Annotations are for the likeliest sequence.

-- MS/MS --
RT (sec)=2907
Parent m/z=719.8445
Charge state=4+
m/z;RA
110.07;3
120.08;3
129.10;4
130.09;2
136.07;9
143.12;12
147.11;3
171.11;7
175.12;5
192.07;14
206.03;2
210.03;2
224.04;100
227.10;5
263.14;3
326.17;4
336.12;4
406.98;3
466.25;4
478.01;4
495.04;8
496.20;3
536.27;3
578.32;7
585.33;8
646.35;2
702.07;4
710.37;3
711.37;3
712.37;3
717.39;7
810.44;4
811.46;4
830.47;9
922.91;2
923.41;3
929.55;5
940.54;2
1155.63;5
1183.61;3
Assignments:
175.12  y1 +R
466.25  y4 +PGH
810.44  y7 +SEK
922.91  y16^2+
171.11  b2 +AV
143.12  a2
110.07  imm. H
120.08  imm. F
136.07  imm. Y
923.41  y16^2+ isotope
Match: AVGDYIQTAIHDFDGAQTYSEKPGHR (confidence 60%)
Observed mass: 2875.349 Da

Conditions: Proteolysis was carried out with trypsin. The mass spectrometer used for acquisition was Q Exactive HF.